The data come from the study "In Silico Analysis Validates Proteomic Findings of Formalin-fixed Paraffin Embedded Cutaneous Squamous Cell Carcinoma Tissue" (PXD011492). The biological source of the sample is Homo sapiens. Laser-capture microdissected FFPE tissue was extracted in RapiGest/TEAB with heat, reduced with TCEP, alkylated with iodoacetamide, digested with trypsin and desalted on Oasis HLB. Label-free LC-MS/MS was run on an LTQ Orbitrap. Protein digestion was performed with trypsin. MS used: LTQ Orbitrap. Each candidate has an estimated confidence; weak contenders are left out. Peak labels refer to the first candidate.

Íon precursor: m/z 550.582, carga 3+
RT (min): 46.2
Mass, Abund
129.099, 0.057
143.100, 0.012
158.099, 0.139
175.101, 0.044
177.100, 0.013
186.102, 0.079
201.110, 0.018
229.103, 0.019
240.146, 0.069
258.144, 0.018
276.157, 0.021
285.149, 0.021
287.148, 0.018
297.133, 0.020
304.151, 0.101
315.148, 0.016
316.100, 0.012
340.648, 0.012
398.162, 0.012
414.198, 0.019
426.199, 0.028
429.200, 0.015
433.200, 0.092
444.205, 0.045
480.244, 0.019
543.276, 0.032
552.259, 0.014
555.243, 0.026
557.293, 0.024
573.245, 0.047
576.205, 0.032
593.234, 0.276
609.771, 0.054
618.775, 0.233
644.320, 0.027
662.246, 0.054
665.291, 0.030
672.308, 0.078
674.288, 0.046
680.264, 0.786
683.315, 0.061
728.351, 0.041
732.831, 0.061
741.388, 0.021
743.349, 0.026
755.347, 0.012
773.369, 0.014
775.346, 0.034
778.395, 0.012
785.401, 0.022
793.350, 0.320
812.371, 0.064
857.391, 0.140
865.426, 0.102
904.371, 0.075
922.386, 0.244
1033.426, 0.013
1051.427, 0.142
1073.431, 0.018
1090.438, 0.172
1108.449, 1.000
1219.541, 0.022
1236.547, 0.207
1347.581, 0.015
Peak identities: 433.200 [y3]; 593.234 [y4]; 680.264 [y5]; 793.350 [y6]; 922.386 [y7]; 1051.427 [y8]; 1108.449 [y9]; 1236.547 [y10]; 618.775 [y10 2+]; 732.831 [y12 2+]; 285.149 [b3]; 414.198 [b4]; 728.351 [b7]; 857.391 [b8]; 429.200 [b8 2+]; 576.205 [y4-NH3]; 662.246 [y5-H2O]; 775.346 [y6-H2O]; 904.371 [y7-H2O]; 1033.426 [y8-H2O]; 1090.438 [y9-H2O]; 609.771 [y10-H2O 2+]; 1347.581 [y11-H2O]; 674.288 [y11-H2O 2+]; 665.291 [b12-NH3 2+]; 258.144 [int EK]; 444.205 [int EKGE]
ID: [Carbamidomethyl]-GAVEKGEELSC[Carbamidomethyl]EER - 0.70 / something unlisted - 0.30